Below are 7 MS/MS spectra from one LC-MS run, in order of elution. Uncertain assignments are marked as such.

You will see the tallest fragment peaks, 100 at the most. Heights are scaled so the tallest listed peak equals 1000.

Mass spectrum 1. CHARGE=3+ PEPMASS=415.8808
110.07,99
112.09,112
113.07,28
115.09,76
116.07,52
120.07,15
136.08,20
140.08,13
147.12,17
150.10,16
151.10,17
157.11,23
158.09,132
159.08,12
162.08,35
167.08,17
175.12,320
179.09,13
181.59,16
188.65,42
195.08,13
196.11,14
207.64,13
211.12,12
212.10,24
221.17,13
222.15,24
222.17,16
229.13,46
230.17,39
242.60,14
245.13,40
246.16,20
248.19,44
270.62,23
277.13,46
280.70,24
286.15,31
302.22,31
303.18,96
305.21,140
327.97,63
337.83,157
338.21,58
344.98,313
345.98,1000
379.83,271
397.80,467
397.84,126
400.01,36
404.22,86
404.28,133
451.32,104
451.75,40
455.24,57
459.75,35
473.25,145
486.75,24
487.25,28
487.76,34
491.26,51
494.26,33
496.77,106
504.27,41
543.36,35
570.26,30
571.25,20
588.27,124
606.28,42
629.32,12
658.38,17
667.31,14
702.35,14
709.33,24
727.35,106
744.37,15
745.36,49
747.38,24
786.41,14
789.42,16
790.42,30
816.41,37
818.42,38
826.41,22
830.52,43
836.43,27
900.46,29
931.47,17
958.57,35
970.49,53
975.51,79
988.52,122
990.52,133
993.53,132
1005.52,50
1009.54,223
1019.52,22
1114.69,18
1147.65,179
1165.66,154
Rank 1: [TMTpro]-VRDS[Phospho]TGAR (98%)
Marked peaks:
112.09	immonium R-NH3
157.11	y1-H2O
158.09	y1-NH3
175.12	y1
229.13	y2-NH3
246.16	y2
280.70	b2++
286.15	y3-NH3
303.18	y3
305.21	tag ion
338.21	b3++
404.22	y4
404.28	b1
451.75	b6-H3PO4++
473.25	y5-H3PO4
543.36	b2-NH3
588.27	y6-H3PO4
658.38	b3-NH3
744.37	y7-H3PO4

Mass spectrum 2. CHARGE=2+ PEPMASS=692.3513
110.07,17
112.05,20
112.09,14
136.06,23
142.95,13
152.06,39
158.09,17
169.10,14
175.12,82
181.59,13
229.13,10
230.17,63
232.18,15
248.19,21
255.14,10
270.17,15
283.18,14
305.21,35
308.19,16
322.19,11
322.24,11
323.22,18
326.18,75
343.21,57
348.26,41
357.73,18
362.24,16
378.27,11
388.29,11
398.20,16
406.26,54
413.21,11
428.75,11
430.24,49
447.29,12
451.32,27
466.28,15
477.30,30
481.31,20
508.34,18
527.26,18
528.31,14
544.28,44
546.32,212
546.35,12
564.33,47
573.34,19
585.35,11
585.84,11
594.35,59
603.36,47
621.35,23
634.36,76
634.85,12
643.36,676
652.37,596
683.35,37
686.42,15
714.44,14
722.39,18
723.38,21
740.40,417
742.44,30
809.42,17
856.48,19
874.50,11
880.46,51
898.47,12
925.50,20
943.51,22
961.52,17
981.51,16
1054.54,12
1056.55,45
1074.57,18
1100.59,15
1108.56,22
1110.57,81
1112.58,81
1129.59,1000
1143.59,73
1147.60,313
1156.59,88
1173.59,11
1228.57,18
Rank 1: [TMTpro]-TAS[Phospho]PVNSPAR (99%)
Marked peaks:
112.09	immonium R-NH3
158.09	y1-NH3
175.12	y1
229.13	y2-NH3
305.21	tag ion
326.18	y3-NH3
343.21	y3
378.27	a1
398.20	int. PVNS
406.26	b1
413.21	y4-NH3
430.24	y4
477.30	b2
527.26	y5-NH3
544.28	y5
546.32	b3-H3PO4
683.35	parent-H2O++
722.39	y7-H2O
723.38	y7-NH3
740.40	y7
742.44	b5-H3PO4
809.42	y8-H3PO4
856.48	b6-H3PO4
880.46	y9-H3PO4
943.51	b7-H3PO4

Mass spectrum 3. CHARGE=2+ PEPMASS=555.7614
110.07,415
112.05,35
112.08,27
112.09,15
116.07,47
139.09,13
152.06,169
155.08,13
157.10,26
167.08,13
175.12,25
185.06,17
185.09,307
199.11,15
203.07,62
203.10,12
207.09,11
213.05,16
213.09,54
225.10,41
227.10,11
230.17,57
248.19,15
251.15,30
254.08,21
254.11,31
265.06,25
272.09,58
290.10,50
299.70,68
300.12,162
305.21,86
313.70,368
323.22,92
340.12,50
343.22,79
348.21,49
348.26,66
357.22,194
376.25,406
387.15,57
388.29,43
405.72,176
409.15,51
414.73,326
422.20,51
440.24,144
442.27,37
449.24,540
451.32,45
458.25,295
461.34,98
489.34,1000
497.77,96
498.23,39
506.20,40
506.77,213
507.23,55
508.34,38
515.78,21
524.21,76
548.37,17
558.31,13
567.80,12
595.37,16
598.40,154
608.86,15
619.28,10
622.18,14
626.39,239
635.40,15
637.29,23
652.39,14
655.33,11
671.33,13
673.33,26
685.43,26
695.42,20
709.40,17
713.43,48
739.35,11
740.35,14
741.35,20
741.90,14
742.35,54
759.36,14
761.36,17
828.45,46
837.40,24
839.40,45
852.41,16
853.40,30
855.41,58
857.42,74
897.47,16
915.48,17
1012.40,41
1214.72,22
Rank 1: [TMTpro]-ALHSDS[Phospho]P (99%)
Marked peaks:
110.07	immonium H
116.07	y1
185.06	int. SD-H2O
185.09	y2-H3PO4
203.07	int. SD
207.09	int. HS-H2O
225.10	int. HS
251.15	int. LH
265.06	y2-H2O
300.12	y3-H3PO4
305.21	tag ion
340.12	int. HSD
348.21	b4-H2O++
348.26	a1
357.22	b4++
376.25	b1
387.15	y4-H3PO4
405.72	b5-H2O++
414.73	b5++
449.24	b6-H3PO4++
461.34	a2
489.34	b2
498.23	b6++
506.77	parent-H3PO4++
524.21	y5-H3PO4
598.40	a3
622.18	y5
626.39	b3
637.29	y6-H3PO4
685.43	a4
695.42	b4-H2O
713.43	b4
828.45	b5
897.47	b6-H3PO4

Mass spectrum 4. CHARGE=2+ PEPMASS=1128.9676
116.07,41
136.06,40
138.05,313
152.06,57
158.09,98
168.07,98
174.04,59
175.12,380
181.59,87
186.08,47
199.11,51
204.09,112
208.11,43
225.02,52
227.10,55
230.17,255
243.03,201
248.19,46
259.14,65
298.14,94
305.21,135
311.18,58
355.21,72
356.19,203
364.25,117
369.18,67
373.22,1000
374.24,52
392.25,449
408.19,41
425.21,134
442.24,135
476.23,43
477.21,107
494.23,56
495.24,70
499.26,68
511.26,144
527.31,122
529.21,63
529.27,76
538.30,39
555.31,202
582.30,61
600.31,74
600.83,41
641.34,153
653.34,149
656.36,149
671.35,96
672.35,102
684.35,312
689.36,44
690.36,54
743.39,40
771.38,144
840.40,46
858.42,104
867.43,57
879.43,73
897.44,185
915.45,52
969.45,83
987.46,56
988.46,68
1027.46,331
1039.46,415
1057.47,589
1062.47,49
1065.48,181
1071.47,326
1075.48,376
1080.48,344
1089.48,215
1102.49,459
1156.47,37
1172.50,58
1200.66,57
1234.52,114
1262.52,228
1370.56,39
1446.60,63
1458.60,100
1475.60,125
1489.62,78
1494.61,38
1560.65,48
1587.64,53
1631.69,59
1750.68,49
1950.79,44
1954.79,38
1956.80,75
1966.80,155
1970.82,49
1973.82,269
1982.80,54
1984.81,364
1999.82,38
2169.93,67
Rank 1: [TMTpro]-SYESSEDC[Carbamidomethyl]PEAASS[Phospho]PTR (98%)
Marked peaks:
158.09	y1-NH3
175.12	y1
199.11	int. PT
227.10	int. PE
259.14	y2-NH3
298.14	int. PEA
305.21	tag ion
355.21	y3-H2O
356.19	y3-NH3
364.25	a1
369.18	int. PEAA
373.22	y3
392.25	b1
442.24	y4-H3PO4
527.31	a2
529.27	y5-H3PO4
555.31	b2
600.31	y6-H3PO4
656.36	a3
671.35	y7-H3PO4
684.35	b3
743.39	a4
771.38	b4
840.40	b5-H2O
858.42	b5
897.44	y9-H3PO4
969.45	b6-H2O
987.46	b6
988.46	b6 isotope
1057.47	y10-H3PO4
1102.49	b7
1172.50	y11-H3PO4
1234.52	a8
1262.52	b8
1475.60	y14-H3PO4

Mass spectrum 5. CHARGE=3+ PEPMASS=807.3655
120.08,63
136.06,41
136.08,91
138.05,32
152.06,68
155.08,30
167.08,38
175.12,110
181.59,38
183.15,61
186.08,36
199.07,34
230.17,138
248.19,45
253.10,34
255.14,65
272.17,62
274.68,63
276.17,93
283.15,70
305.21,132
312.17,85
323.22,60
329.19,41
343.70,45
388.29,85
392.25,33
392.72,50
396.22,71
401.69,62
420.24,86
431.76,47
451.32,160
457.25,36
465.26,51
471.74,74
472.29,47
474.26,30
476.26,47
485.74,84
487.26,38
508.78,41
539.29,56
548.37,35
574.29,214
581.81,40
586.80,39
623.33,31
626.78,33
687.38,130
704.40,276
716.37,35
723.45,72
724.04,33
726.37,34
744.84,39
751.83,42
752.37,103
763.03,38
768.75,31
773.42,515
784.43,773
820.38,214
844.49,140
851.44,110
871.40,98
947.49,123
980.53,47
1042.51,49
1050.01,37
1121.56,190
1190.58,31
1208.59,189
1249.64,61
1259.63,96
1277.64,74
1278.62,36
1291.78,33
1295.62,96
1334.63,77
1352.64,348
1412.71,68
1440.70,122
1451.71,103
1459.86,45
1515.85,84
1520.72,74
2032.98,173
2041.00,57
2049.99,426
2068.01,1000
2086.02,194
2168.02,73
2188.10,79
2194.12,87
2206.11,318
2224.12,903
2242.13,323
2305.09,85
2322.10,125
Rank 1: [TMTpro]-SRSS[Phospho]S[Phospho]VGSSSSYPISSAGPR (60%); or [TMTpro]-SRS[Phospho]SS[Phospho]VGSSSSYPISSAGPR (35%)
Marked peaks for the leading candidate:
136.08	immonium Y
175.12	y1
255.14	y2-NH3
272.17	y2
274.68	b2++
305.21	tag ion
312.17	y3-NH3
329.19	y3
392.25	b1
392.72	y8++
401.69	b4++
485.74	b6-H3PO4++
487.26	y5
574.29	y6
687.38	y7
704.40	b4-H3PO4
784.43	y8
871.40	b5-H3PO4
947.49	y9
1121.56	y11
1190.58	y12-H2O
1208.59	y12
1295.62	y13
1334.63	y14-H2O
1352.64	y14
1451.71	y15
1520.72	y16-H3PO4

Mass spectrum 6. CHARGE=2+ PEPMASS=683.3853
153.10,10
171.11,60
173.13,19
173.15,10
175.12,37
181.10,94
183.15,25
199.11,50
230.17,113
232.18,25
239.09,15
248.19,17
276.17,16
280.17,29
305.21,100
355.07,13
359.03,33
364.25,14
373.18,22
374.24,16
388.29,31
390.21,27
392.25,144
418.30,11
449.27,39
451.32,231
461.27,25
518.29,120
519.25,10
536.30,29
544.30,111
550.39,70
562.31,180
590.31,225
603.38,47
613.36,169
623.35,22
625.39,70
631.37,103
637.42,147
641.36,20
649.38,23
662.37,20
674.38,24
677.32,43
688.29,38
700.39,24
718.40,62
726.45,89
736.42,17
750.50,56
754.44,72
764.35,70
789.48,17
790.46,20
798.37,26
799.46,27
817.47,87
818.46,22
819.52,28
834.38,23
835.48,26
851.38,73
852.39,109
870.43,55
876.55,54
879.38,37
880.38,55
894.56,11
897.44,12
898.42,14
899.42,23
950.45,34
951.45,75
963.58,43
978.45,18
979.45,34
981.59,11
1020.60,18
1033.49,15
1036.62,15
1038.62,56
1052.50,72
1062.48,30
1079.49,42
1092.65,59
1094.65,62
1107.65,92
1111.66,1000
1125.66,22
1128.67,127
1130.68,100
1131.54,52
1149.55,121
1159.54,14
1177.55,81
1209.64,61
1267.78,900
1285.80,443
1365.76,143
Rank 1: [TMTpro]-SGS[Phospho]ISVK[TMTpro] (99%)
Marked peaks:
305.21	tag ion
364.25	a1
392.25	b1
449.27	b2
451.32	y1
518.29	b3-H3PO4
550.39	y2
631.37	b4-H3PO4
637.42	y3
674.38	parent-H2O++
718.40	b5-H3PO4
750.50	y4
798.37	b5-H2O
817.47	b6-H3PO4
819.52	y5-H3PO4
876.55	y6-H3PO4
897.44	b6-H2O
1365.76	parent

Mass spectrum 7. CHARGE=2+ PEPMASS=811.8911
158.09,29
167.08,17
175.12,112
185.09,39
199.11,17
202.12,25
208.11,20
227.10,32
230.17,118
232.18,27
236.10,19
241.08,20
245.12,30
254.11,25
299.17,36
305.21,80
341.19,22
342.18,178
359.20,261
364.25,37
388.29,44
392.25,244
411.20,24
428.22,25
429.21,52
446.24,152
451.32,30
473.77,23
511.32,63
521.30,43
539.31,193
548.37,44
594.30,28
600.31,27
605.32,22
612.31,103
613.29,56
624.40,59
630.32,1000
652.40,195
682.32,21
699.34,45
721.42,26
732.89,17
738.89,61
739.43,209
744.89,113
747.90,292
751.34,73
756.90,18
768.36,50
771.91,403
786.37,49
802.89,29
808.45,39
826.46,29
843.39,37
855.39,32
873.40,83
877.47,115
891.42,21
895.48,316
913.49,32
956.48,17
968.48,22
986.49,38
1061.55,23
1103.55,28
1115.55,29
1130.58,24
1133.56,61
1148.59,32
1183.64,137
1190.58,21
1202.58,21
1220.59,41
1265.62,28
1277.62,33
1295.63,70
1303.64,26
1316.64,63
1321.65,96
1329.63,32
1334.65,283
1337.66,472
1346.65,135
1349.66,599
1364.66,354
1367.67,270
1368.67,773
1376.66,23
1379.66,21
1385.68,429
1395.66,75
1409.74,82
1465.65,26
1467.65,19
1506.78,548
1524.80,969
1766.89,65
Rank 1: [TMTpro]-SFISSS[Phospho]PSSPSR (99%)
Marked peaks:
158.09	y1-NH3
175.12	y1
245.12	y2-NH3
305.21	tag ion
341.19	y3-H2O
342.18	y3-NH3
359.20	y3
364.25	a1
392.25	b1
428.22	y4-H2O
429.21	y4-NH3
446.24	y4
511.32	a2
521.30	b2-H2O
539.31	b2
612.31	y6-H2O
613.29	y6-NH3
624.40	a3
630.32	y6
652.40	b3
699.34	y7-H3PO4
721.42	b4-H2O
739.43	b4
786.37	y8-H3PO4
802.89	parent-H2O++
808.45	b5-H2O
826.46	b5
873.40	y9-H3PO4
895.48	b6-H3PO4
986.49	y10-H3PO4
1133.56	y11-H3PO4

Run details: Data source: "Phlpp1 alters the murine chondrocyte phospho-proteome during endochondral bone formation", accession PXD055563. The sample derives from Mus musculus. Conditions of this sample: material: chondrocytes; extract: phosphopeptide enriched (Fe-NTA); fraction: 12. Enzyme used for proteolysis: trypsin. What were the spectra measured on? Orbitrap Fusion Lumos.